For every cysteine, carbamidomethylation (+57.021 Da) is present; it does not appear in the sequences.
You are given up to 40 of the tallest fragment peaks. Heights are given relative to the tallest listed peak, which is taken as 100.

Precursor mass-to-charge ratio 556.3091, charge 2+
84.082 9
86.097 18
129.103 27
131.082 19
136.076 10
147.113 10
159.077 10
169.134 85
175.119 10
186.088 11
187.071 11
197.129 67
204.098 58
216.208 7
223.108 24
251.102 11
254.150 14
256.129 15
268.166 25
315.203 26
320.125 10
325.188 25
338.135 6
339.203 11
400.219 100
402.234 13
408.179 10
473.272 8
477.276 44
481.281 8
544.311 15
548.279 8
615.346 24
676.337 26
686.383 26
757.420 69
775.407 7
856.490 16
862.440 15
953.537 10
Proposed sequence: SAPVAAAAASPAK
Match confidence: high, 99%
Elemental formula: C48H82N14O16
Error: +0.3 ppm
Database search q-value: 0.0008
Neutral mass: 1110.604 Da
Termini: one end was not made by the enzyme
Residues the ladder does not order: S1-A2, P11-A12
Fragment assignments:
84.082 9 Imm-K-NH3
86.097 18 ?
129.103 27 y1-H2O
131.082 19 a2
136.076 10 ?
147.113 10 y1
159.077 10 b2
169.134 85 ?
175.119 10 ?
186.088 11 ?
187.071 11 ?
197.129 67 ?
204.098 58 ?
216.208 7 ?
223.108 24 ?
251.102 11 ?
254.150 14 ?
256.129 15 b3
268.166 25 internal APV
315.203 26 y3
320.125 10 ?
325.188 25 ?
338.135 6 ?
339.203 11 internal APVA
400.219 100 ?
402.234 13 y4
408.179 10 ?
473.272 8 y5
477.276 44 y11²⁺
481.281 8 ?
544.311 15 y6
548.279 8 ?
615.346 24 y7
676.337 26 ?
686.383 26 y8
757.420 69 y9
775.407 7 ?
856.490 16 y10
862.440 15 ?
953.537 10 y11

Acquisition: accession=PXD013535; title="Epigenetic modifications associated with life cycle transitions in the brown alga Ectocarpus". The origin of the sample is Ectocarpus siliculosus. The sample: strain: Ec32; material: histones from isolated nuclei; extract: acid-extracted histones, SDS-PAGE gel band, protease digest. For digestion, trypsin was used. These are HCD spectra acquired on Q Exactive HF-X.